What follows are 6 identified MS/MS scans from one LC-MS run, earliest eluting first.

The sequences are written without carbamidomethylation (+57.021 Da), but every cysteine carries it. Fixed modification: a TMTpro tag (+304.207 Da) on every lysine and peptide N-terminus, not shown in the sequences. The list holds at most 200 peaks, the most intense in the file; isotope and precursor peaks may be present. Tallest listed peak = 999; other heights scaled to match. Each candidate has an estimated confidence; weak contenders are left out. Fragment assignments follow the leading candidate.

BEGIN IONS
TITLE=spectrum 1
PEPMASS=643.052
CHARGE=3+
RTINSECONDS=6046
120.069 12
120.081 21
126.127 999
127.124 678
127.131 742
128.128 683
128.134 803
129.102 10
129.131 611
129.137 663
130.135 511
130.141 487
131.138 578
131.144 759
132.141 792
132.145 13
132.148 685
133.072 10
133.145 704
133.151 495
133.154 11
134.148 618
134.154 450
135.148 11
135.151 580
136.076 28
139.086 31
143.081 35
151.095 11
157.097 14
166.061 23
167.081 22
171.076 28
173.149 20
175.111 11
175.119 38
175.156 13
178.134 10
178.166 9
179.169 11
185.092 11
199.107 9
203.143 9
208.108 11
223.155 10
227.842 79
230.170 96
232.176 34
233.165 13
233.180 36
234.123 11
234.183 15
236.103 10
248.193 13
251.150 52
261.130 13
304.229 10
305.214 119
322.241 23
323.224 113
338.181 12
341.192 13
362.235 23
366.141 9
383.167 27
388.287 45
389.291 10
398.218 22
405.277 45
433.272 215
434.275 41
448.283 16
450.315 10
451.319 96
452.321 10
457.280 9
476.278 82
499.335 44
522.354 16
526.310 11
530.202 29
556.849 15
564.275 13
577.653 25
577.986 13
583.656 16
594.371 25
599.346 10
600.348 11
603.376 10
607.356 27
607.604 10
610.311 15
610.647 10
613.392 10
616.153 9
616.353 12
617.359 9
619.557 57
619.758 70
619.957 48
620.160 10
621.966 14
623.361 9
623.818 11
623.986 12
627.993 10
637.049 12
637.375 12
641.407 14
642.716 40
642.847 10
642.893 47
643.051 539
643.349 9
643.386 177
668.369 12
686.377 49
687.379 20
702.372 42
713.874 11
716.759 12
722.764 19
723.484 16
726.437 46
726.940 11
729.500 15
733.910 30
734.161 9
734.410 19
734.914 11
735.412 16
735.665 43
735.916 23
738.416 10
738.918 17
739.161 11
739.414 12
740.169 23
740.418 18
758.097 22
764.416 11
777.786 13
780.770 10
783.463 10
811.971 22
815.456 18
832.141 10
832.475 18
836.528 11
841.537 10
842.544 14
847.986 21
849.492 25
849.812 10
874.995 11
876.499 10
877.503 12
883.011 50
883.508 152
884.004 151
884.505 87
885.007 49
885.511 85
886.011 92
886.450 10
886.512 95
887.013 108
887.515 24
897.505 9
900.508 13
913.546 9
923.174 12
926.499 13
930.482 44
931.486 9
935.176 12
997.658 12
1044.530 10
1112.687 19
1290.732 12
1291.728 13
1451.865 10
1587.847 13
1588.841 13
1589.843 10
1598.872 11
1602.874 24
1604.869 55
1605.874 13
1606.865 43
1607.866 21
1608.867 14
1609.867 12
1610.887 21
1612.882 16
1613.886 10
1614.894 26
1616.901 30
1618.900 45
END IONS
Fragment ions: 126.127 reporter ion, 127.124 reporter ion, 127.131 reporter ion, 128.128 reporter ion, 128.134 reporter ion, 129.131 reporter ion, 129.137 reporter ion, 130.135 reporter ion, 130.141 reporter ion, 131.138 reporter ion, 131.144 reporter ion, 132.141 reporter ion, 132.145 reporter ion, 132.148 reporter ion, 133.145 reporter ion, 133.151 reporter ion, 133.154 reporter ion, 134.148 reporter ion, 134.154 reporter ion, 135.148 reporter ion, 135.151 reporter ion, 305.214 tag ion, 362.235 b(1), 448.283 a(2), 451.319 y(1), 452.321 y(1) 13C, 476.278 b(2), 499.335 y(3)^2, 556.849 y(4)^2, 613.392 y(5)^2, 637.049 prec-18^3, 637.375 prec-17^3, 643.051 prec^3, 643.386 prec^3 13C, 702.372 b(4), 726.437 y(7)^2, 726.940 y(7)^2 13C, 738.918 b(8)^2, 739.414 b(8)^2 13C, 783.463 y(8)^2, 815.456 b(5), 930.482 b(6), 931.486 b(6) 13C, 997.658 y(3), 1044.530 b(7), 1112.687 y(4), 1451.865 y(7)
Candidate: GNPEIDNKK
Chance of being right: 99%
Mods: only the fixed ones; Matched intensity: 77%; Backbone bonds with an ion: 7 of 8; Precursor neutral mass: 1926.134 Da; Order not shown by the fragments: P3-E4

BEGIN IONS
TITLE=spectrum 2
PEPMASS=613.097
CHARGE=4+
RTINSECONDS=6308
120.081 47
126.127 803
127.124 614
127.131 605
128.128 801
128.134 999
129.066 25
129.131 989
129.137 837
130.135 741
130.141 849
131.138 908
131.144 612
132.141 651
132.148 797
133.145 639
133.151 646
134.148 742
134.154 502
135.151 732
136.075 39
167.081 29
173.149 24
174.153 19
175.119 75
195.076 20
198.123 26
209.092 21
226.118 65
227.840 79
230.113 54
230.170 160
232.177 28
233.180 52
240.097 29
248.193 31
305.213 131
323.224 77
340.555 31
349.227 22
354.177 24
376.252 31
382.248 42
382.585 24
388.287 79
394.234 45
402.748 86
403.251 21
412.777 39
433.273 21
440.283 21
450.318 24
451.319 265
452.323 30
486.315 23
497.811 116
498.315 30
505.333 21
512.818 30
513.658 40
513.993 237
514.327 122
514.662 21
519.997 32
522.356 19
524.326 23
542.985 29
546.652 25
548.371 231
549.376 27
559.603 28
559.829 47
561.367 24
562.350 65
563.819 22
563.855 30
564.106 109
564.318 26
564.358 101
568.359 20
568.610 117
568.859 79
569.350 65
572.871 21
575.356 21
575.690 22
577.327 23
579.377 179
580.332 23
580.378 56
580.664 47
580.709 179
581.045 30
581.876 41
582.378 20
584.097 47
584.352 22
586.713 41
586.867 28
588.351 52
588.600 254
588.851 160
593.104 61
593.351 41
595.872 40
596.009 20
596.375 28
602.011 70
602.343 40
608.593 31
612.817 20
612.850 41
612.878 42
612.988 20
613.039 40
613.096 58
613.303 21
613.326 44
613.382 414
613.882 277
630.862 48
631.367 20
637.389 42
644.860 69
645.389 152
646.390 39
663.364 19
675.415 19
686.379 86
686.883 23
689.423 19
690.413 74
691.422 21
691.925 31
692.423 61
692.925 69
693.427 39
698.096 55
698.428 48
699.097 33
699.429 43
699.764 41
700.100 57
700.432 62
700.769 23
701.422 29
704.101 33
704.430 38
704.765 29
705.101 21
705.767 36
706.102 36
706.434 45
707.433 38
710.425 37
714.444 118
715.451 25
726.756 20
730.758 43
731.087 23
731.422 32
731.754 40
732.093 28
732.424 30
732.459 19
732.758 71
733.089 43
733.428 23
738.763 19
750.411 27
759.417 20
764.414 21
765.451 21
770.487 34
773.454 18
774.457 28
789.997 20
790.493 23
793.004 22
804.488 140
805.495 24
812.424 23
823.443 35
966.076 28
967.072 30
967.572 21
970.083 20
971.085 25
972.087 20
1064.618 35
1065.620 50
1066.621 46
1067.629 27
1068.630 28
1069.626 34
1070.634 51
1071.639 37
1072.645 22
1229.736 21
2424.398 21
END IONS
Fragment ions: 126.127 reporter ion, 127.124 reporter ion, 127.131 reporter ion, 128.128 reporter ion, 128.134 reporter ion, 129.131 reporter ion, 129.137 reporter ion, 130.135 reporter ion, 130.141 reporter ion, 131.138 reporter ion, 131.144 reporter ion, 132.141 reporter ion, 132.148 reporter ion, 133.145 reporter ion, 133.151 reporter ion, 134.148 reporter ion, 134.154 reporter ion, 135.151 reporter ion, 305.213 tag ion, 354.177 int QQP, 394.234 y(4)-17^2, 402.748 y(4)^2, 403.251 y(4)^2 13C, 412.777 b(2)^2, 451.319 y(1), 452.323 y(1) 13C, 497.811 b(4)-98^2, 498.315 b(4)-98^2 13C, 561.367 y(2)-18, 562.350 y(2)-17, 579.377 y(2), 580.378 y(2) 13C, 588.600 prec-98^4, 588.851 prec-98^4 13C, 595.872 b(6)-98^2, 596.375 b(6)-98^2 13C, 608.593 prec-18^4, 613.096 prec^4, 630.862 y(8)^2, 631.367 y(8)^2 13C, 644.860 b(6)^2, 686.379 b(7)-18^2, 686.883 b(7)-18^2 13C, 689.423 y(3)-18, 690.413 y(3)-17, 691.422 y(3)-17 13C, 710.425 b(8)-98^2, 750.411 b(8)-18^2, 759.417 b(8)^2, 774.457 b(9)-98^2, 804.488 y(4), 805.495 y(4) 13C, 823.443 b(9)^2
Candidate: SKTS(ph)PVTQQPQQK
Chance of being right: 90%
Could also be: SKT(ph)SPVTQQPQQK (confidence 10%)
The doubt is over which residue is modified.
Mods: phosphorylation on S4; Matched intensity: 70%; Backbone bonds with an ion: 7 of 12; Precursor neutral mass: 2448.359 Da; Order not shown by the fragments: S1-K2, T3-P5, T7-Q8, P10-Q11

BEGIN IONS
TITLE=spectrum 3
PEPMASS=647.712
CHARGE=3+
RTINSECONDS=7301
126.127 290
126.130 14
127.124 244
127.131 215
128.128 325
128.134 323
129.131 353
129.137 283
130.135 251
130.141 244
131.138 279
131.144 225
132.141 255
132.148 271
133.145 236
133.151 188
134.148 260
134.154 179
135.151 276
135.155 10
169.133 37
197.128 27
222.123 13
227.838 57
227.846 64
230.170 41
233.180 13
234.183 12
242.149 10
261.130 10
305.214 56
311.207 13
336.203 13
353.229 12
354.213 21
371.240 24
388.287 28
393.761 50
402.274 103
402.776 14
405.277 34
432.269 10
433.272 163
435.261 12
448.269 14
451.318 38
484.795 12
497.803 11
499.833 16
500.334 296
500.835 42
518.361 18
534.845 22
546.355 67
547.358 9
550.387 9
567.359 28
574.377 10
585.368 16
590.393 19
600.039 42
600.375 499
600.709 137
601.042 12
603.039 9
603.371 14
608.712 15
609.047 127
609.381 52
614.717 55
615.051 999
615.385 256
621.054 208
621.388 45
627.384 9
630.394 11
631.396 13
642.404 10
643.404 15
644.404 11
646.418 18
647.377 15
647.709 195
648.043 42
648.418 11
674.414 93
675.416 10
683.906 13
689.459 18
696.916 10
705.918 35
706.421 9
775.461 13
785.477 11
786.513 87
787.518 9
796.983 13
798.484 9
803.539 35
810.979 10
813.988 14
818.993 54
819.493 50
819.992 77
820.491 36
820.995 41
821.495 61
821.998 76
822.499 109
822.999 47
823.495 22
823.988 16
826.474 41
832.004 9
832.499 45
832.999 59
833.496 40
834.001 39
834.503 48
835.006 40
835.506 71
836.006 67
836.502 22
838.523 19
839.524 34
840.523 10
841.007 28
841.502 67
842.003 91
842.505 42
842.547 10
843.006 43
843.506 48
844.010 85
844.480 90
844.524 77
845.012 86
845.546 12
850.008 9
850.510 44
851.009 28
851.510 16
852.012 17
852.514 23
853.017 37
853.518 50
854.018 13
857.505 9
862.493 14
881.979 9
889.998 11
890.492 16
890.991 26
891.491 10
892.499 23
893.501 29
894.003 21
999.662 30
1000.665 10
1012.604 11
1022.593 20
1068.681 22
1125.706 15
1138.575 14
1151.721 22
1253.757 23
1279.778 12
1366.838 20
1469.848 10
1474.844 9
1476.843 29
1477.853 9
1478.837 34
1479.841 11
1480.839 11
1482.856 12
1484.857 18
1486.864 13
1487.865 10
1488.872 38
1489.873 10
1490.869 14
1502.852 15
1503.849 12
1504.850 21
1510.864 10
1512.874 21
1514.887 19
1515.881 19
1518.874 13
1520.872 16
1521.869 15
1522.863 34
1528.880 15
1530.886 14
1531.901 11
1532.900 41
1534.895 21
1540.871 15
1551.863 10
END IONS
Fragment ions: 126.127 reporter ion, 126.130 reporter ion, 127.124 reporter ion, 127.131 reporter ion, 128.128 reporter ion, 128.134 reporter ion, 129.131 reporter ion, 129.137 reporter ion, 130.135 reporter ion, 130.141 reporter ion, 131.138 reporter ion, 131.144 reporter ion, 132.141 reporter ion, 132.148 reporter ion, 133.145 reporter ion, 133.151 reporter ion, 134.148 reporter ion, 134.154 reporter ion, 135.151 reporter ion, 135.155 reporter ion, 305.214 tag ion, 353.229 int PVR, 393.761 y(4)-17^2, 402.274 y(4)^2, 402.776 y(4)^2 13C, 405.277 a(1), 433.272 b(1), 451.318 y(1), 500.334 y(6)^2, 500.835 y(6)^2 13C, 518.361 a(2), 534.845 y(7)-98^2, 546.355 b(2), 547.358 b(2) 13C, 585.368 y(8)-98^2, 590.393 y(2)-17, 615.051 prec-98^3, 615.385 prec-98^3 13C, 647.709 prec^3, 648.043 prec^3 13C, 674.414 b(3), 675.416 b(3) 13C, 689.459 y(3)-17, 696.916 b(10)-98^2, 775.461 b(4), 786.513 y(4)-17, 787.518 y(4)-17 13C, 803.539 y(4), 844.480 b(5)-98, 999.662 y(6), 1000.665 y(6) 13C, 1068.681 y(7)-98, 1138.575 b(7)
Candidate: QIQTS(ph)PVPVRK
Chance of being right: 99%
Mods: phosphorylation on S5; Matched intensity: 62%; Backbone bonds with an ion: 7 of 10; Precursor neutral mass: 1940.114 Da; Order not shown by the fragments: P6-V7, P8-R10

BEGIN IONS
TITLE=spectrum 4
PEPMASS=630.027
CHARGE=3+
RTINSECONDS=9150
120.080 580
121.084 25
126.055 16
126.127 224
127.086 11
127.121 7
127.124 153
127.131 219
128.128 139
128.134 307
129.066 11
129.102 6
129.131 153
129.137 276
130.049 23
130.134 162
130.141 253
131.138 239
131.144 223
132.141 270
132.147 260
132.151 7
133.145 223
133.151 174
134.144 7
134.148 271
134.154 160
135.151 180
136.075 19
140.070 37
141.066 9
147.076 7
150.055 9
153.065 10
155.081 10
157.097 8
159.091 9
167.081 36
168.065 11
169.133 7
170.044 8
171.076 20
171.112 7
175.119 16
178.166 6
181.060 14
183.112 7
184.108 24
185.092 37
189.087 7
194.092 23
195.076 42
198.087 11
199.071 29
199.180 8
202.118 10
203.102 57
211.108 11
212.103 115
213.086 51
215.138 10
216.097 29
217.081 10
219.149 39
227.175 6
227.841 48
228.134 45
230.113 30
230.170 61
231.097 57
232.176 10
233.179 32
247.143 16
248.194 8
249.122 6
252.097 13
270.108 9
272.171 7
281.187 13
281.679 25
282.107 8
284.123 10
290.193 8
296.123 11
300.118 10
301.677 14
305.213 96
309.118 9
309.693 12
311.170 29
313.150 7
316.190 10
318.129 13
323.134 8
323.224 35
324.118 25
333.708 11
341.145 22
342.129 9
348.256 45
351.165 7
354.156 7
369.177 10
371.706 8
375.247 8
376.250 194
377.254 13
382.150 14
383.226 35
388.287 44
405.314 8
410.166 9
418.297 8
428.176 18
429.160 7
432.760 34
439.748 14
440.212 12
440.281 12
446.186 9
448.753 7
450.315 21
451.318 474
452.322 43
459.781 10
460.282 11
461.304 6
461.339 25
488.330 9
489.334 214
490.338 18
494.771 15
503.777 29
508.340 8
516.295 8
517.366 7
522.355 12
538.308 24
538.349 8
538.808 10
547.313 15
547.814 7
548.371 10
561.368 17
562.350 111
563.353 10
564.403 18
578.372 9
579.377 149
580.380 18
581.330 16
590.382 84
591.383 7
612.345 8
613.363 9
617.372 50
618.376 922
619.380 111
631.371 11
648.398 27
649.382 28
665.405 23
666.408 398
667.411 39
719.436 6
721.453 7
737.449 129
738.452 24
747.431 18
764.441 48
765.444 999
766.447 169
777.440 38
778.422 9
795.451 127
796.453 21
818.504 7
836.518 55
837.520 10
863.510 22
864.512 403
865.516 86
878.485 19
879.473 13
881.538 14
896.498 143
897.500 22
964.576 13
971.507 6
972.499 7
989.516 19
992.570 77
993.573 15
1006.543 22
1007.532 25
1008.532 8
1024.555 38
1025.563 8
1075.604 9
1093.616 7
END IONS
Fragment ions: 120.080 Imm-F, 121.084 Imm-F 13C, 126.127 reporter ion, 127.121 reporter ion, 127.124 reporter ion, 127.131 reporter ion, 128.128 reporter ion, 128.134 reporter ion, 129.131 reporter ion, 129.137 reporter ion, 130.134 reporter ion, 130.141 reporter ion, 131.138 reporter ion, 131.144 reporter ion, 132.141 reporter ion, 132.147 reporter ion, 132.151 reporter ion, 133.145 reporter ion, 133.151 reporter ion, 134.144 reporter ion, 134.148 reporter ion, 134.154 reporter ion, 135.151 reporter ion, 189.087 int ES-28, 198.087 int SQ-18, 199.071 int ES-18, 202.118 int QT-28, 203.102 int TE-28, 212.103 int QT-18, 213.086 int TE-18, 216.097 int SQ, 217.081 int ES, 219.149 int FV-28, 228.134 int VQ, 230.113 int QT, 231.097 int TE, 247.143 int FV, 281.679 y(2)-17^2, 290.193 y(2)^2, 300.118 int TES-18, 305.213 tag ion, 318.129 int TES, 333.708 y(3)^2, 348.256 a(1), 376.250 b(1), 377.254 b(1) 13C, 439.748 y(5)-18^2, 446.186 int QTES, 448.753 y(5)^2, 451.318 y(1), 452.322 y(1) 13C, 461.339 a(2), 489.334 b(2), 490.338 b(2) 13C, 503.777 y(6)-18^2, 561.368 y(2)-18, 562.350 y(2)-17, 563.353 y(2)-17 13C, 579.377 y(2), 580.380 y(2) 13C, 590.382 a(3), 591.383 a(3) 13C, 618.376 b(3), 619.380 b(3) 13C, 648.398 y(3)-18, 649.382 y(3)-17, 666.408 y(3), 667.411 y(3) 13C, 737.449 a(4), 738.452 a(4) 13C, 747.431 b(4)-18, 765.444 b(4), 766.447 b(4) 13C, 777.440 y(4)-18, 778.422 y(4)-17, 795.451 y(4), 796.453 y(4) 13C, 836.518 a(5), 837.520 a(5) 13C, 864.512 b(5), 865.516 b(5) 13C, 878.485 y(5)-18, 879.473 y(5)-17, 896.498 y(5), 897.500 y(5) 13C, 964.576 a(6), 992.570 b(6), 993.573 b(6) 13C, 1006.543 y(6)-18, 1007.532 y(6)-17, 1008.532 y(6)-17 13C, 1024.555 y(6), 1025.563 y(6) 13C, 1075.604 b(7)-18, 1093.616 b(7)
Candidate: ALEFVQTESQK
Chance of being right: 99%
Mods: only the fixed ones; Matched intensity: 87%; Backbone bonds with an ion: 10 of 10; Precursor neutral mass: 1887.059 Da; Order not shown by the fragments: none

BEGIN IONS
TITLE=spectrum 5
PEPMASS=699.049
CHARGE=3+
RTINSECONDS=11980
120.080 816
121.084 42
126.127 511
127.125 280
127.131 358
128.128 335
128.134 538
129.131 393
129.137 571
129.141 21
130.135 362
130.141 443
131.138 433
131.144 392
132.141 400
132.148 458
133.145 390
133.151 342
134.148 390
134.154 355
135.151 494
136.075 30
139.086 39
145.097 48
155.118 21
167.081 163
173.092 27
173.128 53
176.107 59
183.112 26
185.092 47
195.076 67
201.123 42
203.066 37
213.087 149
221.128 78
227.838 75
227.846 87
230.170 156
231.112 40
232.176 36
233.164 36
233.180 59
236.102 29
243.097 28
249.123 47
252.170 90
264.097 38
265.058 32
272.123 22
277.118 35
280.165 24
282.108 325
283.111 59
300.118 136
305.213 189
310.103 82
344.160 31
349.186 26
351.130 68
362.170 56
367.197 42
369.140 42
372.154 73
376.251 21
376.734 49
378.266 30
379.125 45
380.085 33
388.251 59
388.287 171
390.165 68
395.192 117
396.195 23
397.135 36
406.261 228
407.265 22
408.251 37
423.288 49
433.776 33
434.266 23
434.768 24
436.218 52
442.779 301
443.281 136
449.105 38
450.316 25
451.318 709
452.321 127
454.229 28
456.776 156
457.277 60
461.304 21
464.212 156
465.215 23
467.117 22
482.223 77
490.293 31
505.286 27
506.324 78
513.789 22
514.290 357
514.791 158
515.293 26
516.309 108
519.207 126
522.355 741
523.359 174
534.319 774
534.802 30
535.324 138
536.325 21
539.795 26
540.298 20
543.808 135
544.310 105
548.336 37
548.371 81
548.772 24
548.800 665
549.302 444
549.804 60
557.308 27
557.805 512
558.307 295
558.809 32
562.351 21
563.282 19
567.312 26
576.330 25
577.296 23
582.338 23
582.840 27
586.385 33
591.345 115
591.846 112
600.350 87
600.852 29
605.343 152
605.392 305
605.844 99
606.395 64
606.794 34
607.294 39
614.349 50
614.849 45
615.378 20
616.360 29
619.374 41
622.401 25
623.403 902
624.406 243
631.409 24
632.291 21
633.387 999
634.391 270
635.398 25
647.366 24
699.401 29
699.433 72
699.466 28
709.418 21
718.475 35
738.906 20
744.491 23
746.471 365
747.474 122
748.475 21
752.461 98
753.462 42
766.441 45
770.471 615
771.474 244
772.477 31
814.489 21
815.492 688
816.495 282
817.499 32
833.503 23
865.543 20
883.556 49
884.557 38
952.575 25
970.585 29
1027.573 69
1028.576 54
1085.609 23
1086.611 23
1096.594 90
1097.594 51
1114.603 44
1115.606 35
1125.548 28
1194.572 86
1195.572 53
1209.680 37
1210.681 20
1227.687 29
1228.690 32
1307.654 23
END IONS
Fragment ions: 120.080 Imm-F, 121.084 Imm-F 13C, 126.127 reporter ion, 127.125 reporter ion, 127.131 reporter ion, 128.128 reporter ion, 128.134 reporter ion, 129.131 reporter ion, 129.137 reporter ion, 129.141 reporter ion, 130.135 reporter ion, 130.141 reporter ion, 131.138 reporter ion, 131.144 reporter ion, 132.141 reporter ion, 132.148 reporter ion, 133.145 reporter ion, 133.151 reporter ion, 134.148 reporter ion, 134.154 reporter ion, 135.151 reporter ion, 145.097 int TA-28, 173.092 int TA, 173.128 int SL-28, 183.112 int SL-18, 185.092 int PD-28, 201.123 int SL, 203.066 int DS, 213.087 int PD, 221.128 int FT-28, 231.112 int FT-18, 249.123 int FT, 265.058 int S(ph)P, 282.108 int PDS-18, 283.111 int PDS-18 13C, 300.118 int PDS, 305.213 tag ion, 376.734 y(4)-18^2, 378.266 a(1), 380.085 int S(ph)PD, 406.261 b(1), 407.265 b(1) 13C, 451.318 y(1), 452.321 y(1) 13C, 467.117 int S(ph)PDS, 506.324 a(2), 516.309 b(2)-18, 522.355 y(2), 523.359 y(2) 13C, 534.319 b(2), 534.802 y(7)-17^2, 535.324 b(2) 13C, 536.325 b(2) 13C2, 605.392 a(3), 606.395 a(3) 13C, 615.378 b(3)-18, 616.360 b(3)-17, 623.403 y(3), 624.406 y(3) 13C, 633.387 b(3), 634.391 b(3) 13C, 635.398 b(3) 13C2, 718.475 a(4), 746.471 b(4), 747.474 b(4) 13C, 748.475 b(4) 13C2, 752.461 y(4)-18, 753.462 y(4)-18 13C, 770.471 y(4), 771.474 y(4) 13C, 772.477 y(4) 13C2, 815.492 b(5)-98, 816.495 b(5)-98 13C, 817.499 b(5)-98 13C2, 865.543 y(5)-18, 883.556 y(5), 884.557 y(5) 13C, 952.575 y(6)-18, 970.585 y(6), 1027.573 b(7)-98, 1028.576 b(7)-98 13C, 1085.609 y(7), 1086.611 y(7) 13C, 1114.603 b(8)-98, 1115.606 b(8)-98 13C, 1125.548 b(7), 1194.572 b(8)-18, 1195.572 b(8)-18 13C, 1227.687 b(9)-98, 1228.690 b(9)-98 13C, 1307.654 b(9)-18
Candidate: TQVLS(ph)PDSLFTAK
Chance of being right: 99%
Mods: phosphorylation on S5; Matched intensity: 70%; Backbone bonds with an ion: 11 of 12; Precursor neutral mass: 2094.125 Da; Order not shown by the fragments: S5-P6

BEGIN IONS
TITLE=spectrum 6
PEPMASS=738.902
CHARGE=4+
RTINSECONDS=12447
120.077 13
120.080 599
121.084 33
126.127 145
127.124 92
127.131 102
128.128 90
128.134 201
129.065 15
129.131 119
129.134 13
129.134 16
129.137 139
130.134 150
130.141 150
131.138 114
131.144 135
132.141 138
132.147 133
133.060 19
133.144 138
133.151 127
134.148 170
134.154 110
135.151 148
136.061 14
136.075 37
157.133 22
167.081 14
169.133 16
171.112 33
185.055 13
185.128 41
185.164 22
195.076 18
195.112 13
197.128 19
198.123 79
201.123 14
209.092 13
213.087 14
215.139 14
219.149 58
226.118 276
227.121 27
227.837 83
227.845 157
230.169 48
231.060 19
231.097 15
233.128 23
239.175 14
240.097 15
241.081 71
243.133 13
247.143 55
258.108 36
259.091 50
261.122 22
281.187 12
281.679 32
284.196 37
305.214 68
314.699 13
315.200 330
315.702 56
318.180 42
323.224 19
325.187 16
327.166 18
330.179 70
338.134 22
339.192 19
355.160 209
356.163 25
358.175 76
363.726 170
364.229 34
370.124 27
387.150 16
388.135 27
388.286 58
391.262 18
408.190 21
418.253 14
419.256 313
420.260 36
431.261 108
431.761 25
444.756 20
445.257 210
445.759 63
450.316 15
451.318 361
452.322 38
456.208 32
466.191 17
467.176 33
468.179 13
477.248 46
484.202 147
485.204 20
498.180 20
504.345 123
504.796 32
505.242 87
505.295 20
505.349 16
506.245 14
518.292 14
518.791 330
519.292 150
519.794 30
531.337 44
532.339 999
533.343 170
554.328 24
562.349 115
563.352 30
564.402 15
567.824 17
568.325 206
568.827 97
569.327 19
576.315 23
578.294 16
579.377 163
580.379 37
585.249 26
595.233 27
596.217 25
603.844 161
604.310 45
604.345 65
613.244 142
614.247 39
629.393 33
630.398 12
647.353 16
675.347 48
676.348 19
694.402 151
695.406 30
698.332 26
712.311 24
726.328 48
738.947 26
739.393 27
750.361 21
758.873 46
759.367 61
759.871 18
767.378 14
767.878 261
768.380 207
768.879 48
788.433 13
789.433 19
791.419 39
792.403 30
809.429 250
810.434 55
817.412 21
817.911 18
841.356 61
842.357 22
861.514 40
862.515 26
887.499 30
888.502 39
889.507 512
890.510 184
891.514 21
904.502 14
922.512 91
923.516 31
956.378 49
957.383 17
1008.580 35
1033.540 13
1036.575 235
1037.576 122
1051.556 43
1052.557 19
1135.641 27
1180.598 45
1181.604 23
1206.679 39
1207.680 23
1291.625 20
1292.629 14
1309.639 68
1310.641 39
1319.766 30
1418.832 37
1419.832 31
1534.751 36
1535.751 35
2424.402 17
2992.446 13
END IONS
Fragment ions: 120.080 Imm-F, 121.084 Imm-F 13C, 126.127 reporter ion, 127.124 reporter ion, 127.131 reporter ion, 128.128 reporter ion, 128.134 reporter ion, 129.131 reporter ion, 129.134 reporter ion, 129.134 reporter ion, 129.137 reporter ion, 130.134 reporter ion, 130.141 reporter ion, 131.138 reporter ion, 131.144 reporter ion, 132.141 reporter ion, 132.147 reporter ion, 133.144 reporter ion, 133.151 reporter ion, 134.148 reporter ion, 134.154 reporter ion, 135.151 reporter ion, 136.075 Imm-Y, 157.133 int AL-28, 169.133 int VP-28, 171.112 int VA, 185.128 int AL, 195.112 int PP, 197.128 int VP, 198.123 int PQ-28, 215.139 int EL-28, 219.149 int FV-28, 226.118 int PQ, 227.121 int PQ 13C, 231.060 int DD, 231.097 int EE-28, 233.128 int PY-28, 240.097 int QE-18, 241.081 int EE-18, 243.133 int EL, 247.143 int FV, 258.108 int QE, 259.091 int EE, 261.122 int PY, 281.679 y(2)-17^2, 284.196 int VAL, 305.214 tag ion, 318.180 int FVA, 325.187 int VPQ, 339.192 y(3)-17^2, 355.160 int PQE, 356.163 int PQE 13C, 358.175 int PPY, 370.124 int EEE-18, 387.150 int QEE, 388.135 int EEE, 391.262 a(1), 408.190 int PYF, 419.256 b(1), 420.260 b(1) 13C, 431.261 int FVAL, 451.318 y(1), 452.322 y(1) 13C, 484.202 int PQEE, 485.204 int PQEE 13C, 504.345 a(2), 505.242 int PPYF, 506.245 int PPYF 13C, 532.339 b(2), 533.343 b(2) 13C, 562.349 y(2)-17, 563.352 y(2)-17 13C, 578.294 int PYFVA, 579.377 y(2), 580.379 y(2) 13C, 604.310 int PPYFV, 613.244 int PQEEE, 614.247 int PQEEE 13C, 629.393 b(3), 630.398 b(3) 13C, 675.347 int PPYFVA, 676.348 int PPYFVA 13C, 694.402 y(3), 695.406 y(3) 13C, 726.328 int PQEEEL, 758.873 y(10)-18^2, 759.367 y(10)-17^2, 759.871 y(10)-17^2 13C, 767.878 y(10)^2, 768.380 y(10)^2 13C, 768.879 y(10)^2 13C2, 791.419 y(4)-18, 792.403 y(4)-17, 809.429 y(4), 810.434 y(4) 13C, 817.412 y(11)^2, 817.911 y(11)^2 13C, 861.514 a(5), 862.515 a(5) 13C, 889.507 b(5), 890.510 b(5) 13C, 891.514 b(5) 13C2, 904.502 y(5)-18, 922.512 y(5), 923.516 y(5) 13C, 1008.580 a(6), 1033.540 y(6)-18, 1036.575 b(6), 1037.576 b(6) 13C, 1051.556 y(6), 1052.557 y(6) 13C, 1135.641 b(7), 1180.598 y(7), 1181.604 y(7) 13C, 1206.679 b(8), 1207.680 b(8) 13C, 1291.625 y(8)-18, 1292.629 y(8)-18 13C, 1309.639 y(8), 1310.641 y(8) 13C, 1319.766 b(9), 1418.832 b(10), 1419.832 b(10) 13C, 1534.751 y(10), 1535.751 y(10) 13C
Candidate: NIPPYFVALVPQEEELDDQK
Chance of being right: 99%
Mods: only the fixed ones; Matched intensity: 75%; Backbone bonds with an ion: 17 of 19; Precursor neutral mass: 2951.579 Da; Order not shown by the fragments: P4-Y5, P11-Q12

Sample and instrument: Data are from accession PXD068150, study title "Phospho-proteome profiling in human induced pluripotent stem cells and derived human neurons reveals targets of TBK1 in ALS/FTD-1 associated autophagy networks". Organism(s): Homo sapiens. The study identifies TBK1 phosphorylation targets linked to ALS/FTD by comparing isogenic induced pluripotent stem cell lines with different TBK1 genotypes, both as proliferating stem cells and as induced excitatory neurons. Samples were multiplexed with TMTpro 18-plex labels and analysed by phosphoproteomics normalised to protein abundance. The sample: method: TMTpro 18-plex, Orbitrap HCD MS2. Proteins were cut into peptides with trypsin. The spectra were recorded with HCD fragmentation.